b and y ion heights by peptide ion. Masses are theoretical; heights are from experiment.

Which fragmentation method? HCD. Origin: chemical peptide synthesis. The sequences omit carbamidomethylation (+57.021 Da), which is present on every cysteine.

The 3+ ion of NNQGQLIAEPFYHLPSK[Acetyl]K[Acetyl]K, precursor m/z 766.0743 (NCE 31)
147.113	8	y1
229.093	26	b2
317.218	20	y2
357.152	17	b3
414.173	7	b4
461.279	6	y7^2
487.324	8	y3
542.232	2	b5
542.811	7	y8^2
574.356	5	y4
664.872	78	y10^2
671.409	100	y5
729.393	8	y11^2
764.912	42	y12^2
784.493	31	y6
821.454	37	y13^2
877.996	22	y14^2
921.552	29	y7
942.025	5	y15^2
970.536	17	y16^2
1084.615	13	y8
1231.683	2	y9
1328.736	47	y10
1457.779	5	y11
1528.816	15	y12
1641.900	3	y13

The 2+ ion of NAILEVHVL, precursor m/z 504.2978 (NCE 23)
132.102	1	y1
186.087	44	b2
231.170	2	y2
299.171	58	b3
355.216	2	y6^2
368.229	9	y3
389.216	1	b7^2
411.758	8	y7^2
412.255	8	b4
438.751	2	b8^2
447.276	2	y8^2
467.298	10	y4
541.298	2	b5
596.340	25	y5
709.424	100	y6
777.425	2	b7
822.508	51	y7
876.494	1	b8
893.545	2	y8

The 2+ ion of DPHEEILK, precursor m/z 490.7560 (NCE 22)
147.113	2	y1
384.716	51	y6^2
433.243	100	y7^2
631.366	2	y5
768.425	2	y6

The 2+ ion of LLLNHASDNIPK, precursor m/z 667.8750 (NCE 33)
147.113	9	y1
227.175	20	b2
244.166	100	y2
340.259	3	b3
357.250	2	y3
441.227	8	y8^2
454.302	2	b4
471.293	6	y4
498.249	8	y9^2
554.791	10	y10^2
591.361	6	b5
611.333	5	y11^2
662.398	7	b6
673.352	6	y6
744.389	12	y7
749.430	2	b7
864.457	7	b8
881.448	9	y8
978.500	27	b9
995.490	8	y9
1091.584	20	b10
1108.575	5	y10

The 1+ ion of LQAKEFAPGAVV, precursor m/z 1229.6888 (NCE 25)
242.150	5	b2
313.187	4	b3
441.282	3	b4
442.266	12	y5
513.303	5	y6
570.325	11	b5
717.393	18	b6
788.430	100	b7
885.483	5	b8
917.509	4	y9
942.504	3	b9
988.546	4	y10
1013.541	19	b10
1112.610	31	b11

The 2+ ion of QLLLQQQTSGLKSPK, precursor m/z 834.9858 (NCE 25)
147.113	15	y1
242.150	73	b2
244.166	79	y2
331.198	94	y3
355.234	92	b3
459.293	19	y4
468.318	29	b4
596.377	13	b5
601.330	15	y11^2
629.398	10	y6
657.872	50	y12^2
714.414	100	y13^2
716.430	29	y7
724.435	15	b6
770.956	21	y14^2
817.478	77	y8
945.536	47	y9
1073.595	63	y10
1201.654	92	y11
1210.679	15	b11
1314.738	55	y12
1425.806	27	b13
1427.822	31	y13

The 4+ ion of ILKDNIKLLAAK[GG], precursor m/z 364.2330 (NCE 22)
166.600	20	y2^2
202.119	5	y3^2
227.175	38	b2
261.156	100	y1
332.193	70	y2
351.234	12	b9^3
355.270	7	b3
374.913	14	b10^3
403.230	12	y3
413.263	19	b7^2
435.792	4	y7^2
469.805	37	b8^2
470.297	18	b4
492.814	5	y8^2
526.347	47	b9^2
561.866	39	b10^2
584.340	18	b5
597.384	4	b11^2
697.424	27	b6
825.519	25	b7
938.603	12	b8

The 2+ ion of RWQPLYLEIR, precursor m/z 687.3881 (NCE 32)
175.119	65	y1
288.203	96	y2
471.246	12	b3
681.383	15	b5
844.446	15	b6
903.530	34	y7
957.531	10	b7
1031.588	8	y8
1086.573	100	b8
1199.657	9	b9
1217.668	22	y9

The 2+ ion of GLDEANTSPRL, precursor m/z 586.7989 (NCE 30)
171.113	48	b2
286.140	50	b3
288.203	4	y2
385.256	48	y3
415.182	12	b4
444.233	3	y8^2
472.288	56	y4
486.219	7	b5
573.336	57	y5
600.262	3	b6
687.378	100	y6
701.310	4	b7
758.416	92	y7
887.458	41	y8
1002.485	73	y9

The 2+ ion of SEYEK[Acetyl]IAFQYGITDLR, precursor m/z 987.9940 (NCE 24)
288.203	11	y2
403.230	8	y3
504.278	14	y4
674.383	33	y6
679.293	36	b5
792.377	38	b6
837.446	31	y7
863.415	29	b7
965.505	45	y8
1112.573	61	y9
1183.611	100	y10
1296.695	44	y11
1466.800	9	y12

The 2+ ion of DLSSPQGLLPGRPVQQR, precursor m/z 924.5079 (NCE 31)
175.119	7	y1
229.118	2	b2
469.270	4	y8^2
525.812	2	y9^2
582.354	1	y10^2
610.865	3	y11^2
685.315	2	b7
723.420	18	y13^2
766.936	7	y14^2
798.399	3	b8
810.452	7	y15^2
866.995	100	y16^2
911.483	3	b9
937.533	10	y8
1050.617	1	y9
1220.722	1	y11
1445.833	2	y13
1673.897	2	b16

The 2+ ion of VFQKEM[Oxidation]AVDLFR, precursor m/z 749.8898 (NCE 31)
175.119	39	y1
247.144	50	b2
322.187	18	y2
375.203	42	b3
435.271	85	y3
503.298	8	b4
550.298	45	y4
562.792	66	y9^2
626.821	49	y10^2
632.340	31	b5
649.367	28	y5
700.356	70	y11^2
720.404	51	y6
779.376	6	b6
850.413	7	b7
867.439	52	y7
949.481	8	b8
996.482	100	y8
1064.508	12	b9
1124.577	63	y9
1252.635	24	y10

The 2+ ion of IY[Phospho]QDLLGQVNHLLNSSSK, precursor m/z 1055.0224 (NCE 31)
147.113	12	y1
234.145	10	y2
321.177	12	y3
357.121	41	b2
408.209	21	y4
485.180	21	b3
522.252	29	y5
600.207	72	b4
635.336	24	y6
713.291	31	b5
748.420	19	y7
755.423	11	y14^2
812.936	6	y15^2
826.375	17	b6
876.966	16	y16^2
883.396	5	b7
885.479	15	y8
998.480	13	y17^2
999.522	35	y9
1011.455	6	b8
1098.590	23	y10
1110.523	5	b9
1226.649	10	y11
1283.670	100	y12
1361.625	6	b11
1396.754	40	y13
1509.838	11	y14
1587.793	12	b13
1624.865	11	y15

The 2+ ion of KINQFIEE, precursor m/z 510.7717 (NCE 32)
148.060	100	y1
242.186	5	b2
277.103	24	y2
356.229	6	b3
484.288	43	b4
631.356	73	b5
744.440	41	b6
873.483	13	b7